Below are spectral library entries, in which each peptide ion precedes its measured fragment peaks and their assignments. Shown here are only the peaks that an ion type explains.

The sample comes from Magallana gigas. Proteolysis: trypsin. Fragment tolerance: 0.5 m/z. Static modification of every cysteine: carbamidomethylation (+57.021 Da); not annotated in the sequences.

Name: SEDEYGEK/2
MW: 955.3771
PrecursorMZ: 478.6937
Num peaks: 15
189.10 14 a2
217.08 27 b2
276.18 8 y2
332.22 5 b3
333.31 7 y3
443.22 28 b4-H2O
461.33 21 b4
462.40 4 b4 iso1
470.03 86 prec-H2O++
496.27 8 y4
625.34 9 y5
626.36 2 y5 iso1
740.34 100 y6
741.36 32 y6 iso1
810.36 2 b7
How sure: confident

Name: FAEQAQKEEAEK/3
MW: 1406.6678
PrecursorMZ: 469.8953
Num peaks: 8
191.08 7 a2
219.14 8 b2
367.18 2 y6++
530.96 11 y9++
586.50 22 y10-H2O++
595.50 100 y10++
605.24 3 y5
631.02 58 y11++
How sure: confident

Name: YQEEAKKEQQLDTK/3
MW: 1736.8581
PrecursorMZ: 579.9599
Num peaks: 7
248.24 10 y2
292.22 2 b2
568.09 8 b9++
659.34 2 y11++
714.84 4 y12-H2O++
724.13 25 y12++
746.13 100 b12++
How sure: confident

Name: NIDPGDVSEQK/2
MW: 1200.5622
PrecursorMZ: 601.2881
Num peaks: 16
200.11 18 a2
211.09 7 b2-NH3
228.13 22 b2
326.22 4 b3-NH3
343.24 23 b3
430.23 14 y8++
487.86 19 y9++
491.19 8 y4
573.37 4 y5-NH3
592.51 34 prec-H2O++
693.24 6 b7-H2O
711.52 34 b7
859.40 83 y8
860.39 29 y8 iso1
974.42 100 y9
975.42 33 y9 iso1
How sure: confident